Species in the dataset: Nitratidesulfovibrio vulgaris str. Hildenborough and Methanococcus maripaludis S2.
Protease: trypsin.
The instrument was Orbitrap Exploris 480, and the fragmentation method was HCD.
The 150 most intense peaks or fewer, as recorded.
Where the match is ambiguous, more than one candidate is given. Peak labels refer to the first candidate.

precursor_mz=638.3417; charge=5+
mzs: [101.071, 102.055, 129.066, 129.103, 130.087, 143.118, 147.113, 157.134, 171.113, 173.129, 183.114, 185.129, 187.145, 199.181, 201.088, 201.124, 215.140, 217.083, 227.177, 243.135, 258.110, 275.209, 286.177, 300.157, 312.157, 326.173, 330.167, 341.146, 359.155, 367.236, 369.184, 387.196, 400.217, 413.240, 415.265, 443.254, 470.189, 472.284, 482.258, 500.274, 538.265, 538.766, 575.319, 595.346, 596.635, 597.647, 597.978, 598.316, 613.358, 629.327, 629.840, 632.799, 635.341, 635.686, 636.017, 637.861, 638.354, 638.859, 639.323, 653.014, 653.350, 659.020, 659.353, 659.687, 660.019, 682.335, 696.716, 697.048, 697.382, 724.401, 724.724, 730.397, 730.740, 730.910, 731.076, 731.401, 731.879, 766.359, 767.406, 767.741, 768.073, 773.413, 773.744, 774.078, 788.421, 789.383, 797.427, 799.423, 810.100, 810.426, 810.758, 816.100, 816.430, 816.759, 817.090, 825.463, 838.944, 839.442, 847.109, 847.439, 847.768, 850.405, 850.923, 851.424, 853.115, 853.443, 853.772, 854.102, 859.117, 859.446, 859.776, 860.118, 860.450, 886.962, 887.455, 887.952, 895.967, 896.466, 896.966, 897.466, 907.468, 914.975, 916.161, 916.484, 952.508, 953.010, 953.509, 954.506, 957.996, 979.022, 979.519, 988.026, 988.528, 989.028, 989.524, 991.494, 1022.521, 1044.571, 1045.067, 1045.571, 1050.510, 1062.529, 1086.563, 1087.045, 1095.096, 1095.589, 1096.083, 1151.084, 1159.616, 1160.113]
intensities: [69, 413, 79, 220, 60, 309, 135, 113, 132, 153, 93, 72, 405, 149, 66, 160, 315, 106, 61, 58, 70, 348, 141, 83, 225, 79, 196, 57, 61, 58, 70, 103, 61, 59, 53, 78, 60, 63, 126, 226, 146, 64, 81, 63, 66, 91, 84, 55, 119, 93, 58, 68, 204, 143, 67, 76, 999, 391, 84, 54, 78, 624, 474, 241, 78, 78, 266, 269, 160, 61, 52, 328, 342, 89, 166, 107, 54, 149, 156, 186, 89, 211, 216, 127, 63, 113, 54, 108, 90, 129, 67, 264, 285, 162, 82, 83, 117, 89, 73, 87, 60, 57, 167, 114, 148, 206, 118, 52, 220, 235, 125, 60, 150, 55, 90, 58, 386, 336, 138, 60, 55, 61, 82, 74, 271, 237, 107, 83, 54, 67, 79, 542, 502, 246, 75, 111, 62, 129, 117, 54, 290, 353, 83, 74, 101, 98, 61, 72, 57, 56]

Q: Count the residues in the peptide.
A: 29 residues long.

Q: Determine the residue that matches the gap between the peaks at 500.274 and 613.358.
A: That is a gap of 113.084, so it matches leucine or isoleucine (L/I) (residue mass 113.084).

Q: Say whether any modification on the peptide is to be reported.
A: None to report.

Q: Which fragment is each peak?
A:
y1 +K 147.113
y2 +K 275.209
y5 +NAD 575.319
y7 +HI 825.463
y12(2+) 730.910
y13(2+) +D 788.421
y14(2+) +T 838.944
y15(2+) +N 895.967
y15(3+) 597.647
y16(2+) +I 952.508
y16(3+) 635.341
y17(2+) +A 988.026
y17(3+) 659.020
y18(2+) +I 1044.571
y18(3+) 696.716
y19(2+) +T 1095.096
y19(3+) 730.397
y20(2+) +E 1159.616
y20(3+) 773.413
y22(3+) +GA 816.100
y23(3+) +E 859.117
y27(5+) 598.316
b2 +LS 201.124
b3 +E 330.167
b4 +I 443.254
b5 +G 500.274
b6 +I 613.358
b8 +EG 799.423
y1-H2O 129.103
y1-NH3 130.087
y15-H2O(2+) 886.962
y15-NH3(2+) 887.455
y17-H2O(2+) 979.022
b2-H2O 183.114
b3-H2O 312.157
b5-H2O 482.258
b6-H2O 595.346
a2 173.129
GA internal 129.066
IG-CO internal 143.118
IA-CO internal 157.134
IG internal 171.113
IA internal 185.129
TI-CO internal 187.145
AE internal 201.088
TI internal 215.140
SE internal 217.083
EI internal 243.135
EGA internal 258.110
TIA internal 286.177
EIG internal 300.157
GAET internal 359.155
EIGI internal 413.240
Imm-Q 101.071
Imm-E 102.055
y15(3+) iso1 597.978
y17(3+) iso1 659.353
y17(3+) iso2 659.687
y17(3+) iso3 660.019
y18(3+) iso1 697.048
y18(3+) iso2 697.382
y20(3+) iso1 773.744
y20(3+) iso2 774.078
y22(3+) iso1 816.430
y22(3+) iso2 816.759
y22(3+) iso3 817.090
y14(2+) iso1 839.442
y23(3+) iso1 859.446
y23(3+) iso2 859.776
y15-NH3(2+) iso1 887.952
y15(2+) iso1 896.466
y15(2+) iso2 896.966
y15(2+) iso3 897.466
y16(2+) iso1 953.010
y16(2+) iso2 953.509
y17-H2O(2+) iso1 979.519
y17(2+) iso1 988.528
y17(2+) iso2 989.028
y17(2+) iso3 989.524
y18(2+) iso1 1045.067
y18(2+) iso2 1045.571
y19(2+) iso1 1095.589
y19(2+) iso2 1096.083
y20(2+) iso1 1160.113

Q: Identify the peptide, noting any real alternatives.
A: LSEIGIEGAETIAINTDKQHLEHINADKK
P(correct): 0.99